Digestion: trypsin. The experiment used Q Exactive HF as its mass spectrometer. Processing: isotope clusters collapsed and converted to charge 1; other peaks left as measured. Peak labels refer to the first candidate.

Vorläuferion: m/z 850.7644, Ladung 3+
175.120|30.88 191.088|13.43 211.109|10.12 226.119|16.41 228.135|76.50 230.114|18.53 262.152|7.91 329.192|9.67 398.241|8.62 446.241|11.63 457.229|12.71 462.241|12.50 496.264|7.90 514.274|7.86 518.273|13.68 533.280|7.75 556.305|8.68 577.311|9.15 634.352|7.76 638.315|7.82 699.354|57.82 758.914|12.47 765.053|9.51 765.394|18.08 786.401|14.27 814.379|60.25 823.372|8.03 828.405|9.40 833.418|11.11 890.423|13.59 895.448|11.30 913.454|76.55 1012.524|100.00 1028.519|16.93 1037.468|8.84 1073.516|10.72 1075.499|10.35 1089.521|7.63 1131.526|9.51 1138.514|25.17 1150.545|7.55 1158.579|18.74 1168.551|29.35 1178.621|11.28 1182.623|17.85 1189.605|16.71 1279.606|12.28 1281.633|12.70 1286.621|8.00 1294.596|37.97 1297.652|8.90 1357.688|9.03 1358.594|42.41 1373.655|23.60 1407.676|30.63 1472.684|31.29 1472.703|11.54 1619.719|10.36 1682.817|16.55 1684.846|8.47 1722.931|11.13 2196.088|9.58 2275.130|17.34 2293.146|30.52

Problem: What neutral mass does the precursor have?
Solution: That works out to 2549.271 Da: (m/z − 1.00728) × 3.

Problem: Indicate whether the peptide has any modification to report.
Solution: Yes. What should be reported: deamidation on N14.

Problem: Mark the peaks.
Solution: 175.120 = y1, 228.135 = internal VQ, 457.229 = y8++, 496.264 = y4-H2O, 514.274 = y4, 634.352 = b7-H2O, 638.315 = internal PPTVQD, 699.354 = y6, 765.053 = y22+++, 765.394 = y22+++ isotope, 814.379 = y7, 895.448 = b9, 913.454 = y8, 1012.524 = y9, 1182.623 = y11, 1297.652 = y12, 1407.676 = b15-H2O, 2196.088 = y21, 2275.130 = b23, 2293.146 = y22

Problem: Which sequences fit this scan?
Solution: VGTPPTVQDLGSTN(deam)GIVVDGQHTTR
Match probability: 98%